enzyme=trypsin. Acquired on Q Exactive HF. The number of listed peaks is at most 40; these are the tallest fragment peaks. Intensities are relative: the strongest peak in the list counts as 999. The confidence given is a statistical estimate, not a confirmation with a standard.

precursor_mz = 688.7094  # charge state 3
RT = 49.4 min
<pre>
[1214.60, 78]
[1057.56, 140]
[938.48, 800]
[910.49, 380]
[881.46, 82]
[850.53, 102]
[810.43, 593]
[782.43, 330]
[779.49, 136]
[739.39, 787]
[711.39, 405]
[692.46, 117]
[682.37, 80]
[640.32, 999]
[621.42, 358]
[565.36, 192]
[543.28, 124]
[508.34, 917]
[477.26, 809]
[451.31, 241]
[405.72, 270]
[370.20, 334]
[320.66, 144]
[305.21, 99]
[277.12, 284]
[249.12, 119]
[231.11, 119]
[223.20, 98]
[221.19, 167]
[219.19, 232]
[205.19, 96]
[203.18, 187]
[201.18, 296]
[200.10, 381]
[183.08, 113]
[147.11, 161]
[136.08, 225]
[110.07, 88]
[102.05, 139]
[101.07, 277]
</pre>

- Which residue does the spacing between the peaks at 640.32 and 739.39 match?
  The gap amounts to 99.07; the matching residue is valine (V) at residue mass 99.07.

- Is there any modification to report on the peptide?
  Yes; an iTRAQ 8-plex tag on the N-terminus, carbamidomethylation on D1 and an iTRAQ 8-plex tag on K13.

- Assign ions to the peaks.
  451.31  y1 +K[iTRAQ8plex]
508.34  y2 +G
621.42  y3 +L
692.46  y4 +A
779.49  y5 +S
850.53  y6 +A
477.26  b1 +[iTRAQ8plex]-D[Carbamidomethyl]
640.32  b2 +Y
739.39  b3 +V
810.43  b4 +A
938.48  b5 +Q
1214.60  b7 +FE
711.39  a3
782.43  a4
910.49  a5
200.10  int AQ
249.12  int FE-CO
277.12  int FE
101.07  Imm-Q
102.05  Imm-E
136.08  Imm-Y
305.21  intact tag

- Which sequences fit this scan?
  [iTRAQ8plex]-D[Carbamidomethyl]YVAQFEASALGK[iTRAQ8plex]
Match probability: 90%
Alternative assignments: -

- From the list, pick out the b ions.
  b1, b2, b3, b4, b5 and b7.

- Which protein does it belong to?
  Apolipoprotein A-I (APOA1, P15497, Bos taurus), residues 51 to 63 (not unique: other genes encoding it, 3).

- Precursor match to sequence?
  We calculate m/z 688.7122, so the error is -4.1 ppm.

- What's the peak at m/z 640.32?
  The identity of the m/z 640.32 peak is b2: the first 2 residues (DY), charge 1+.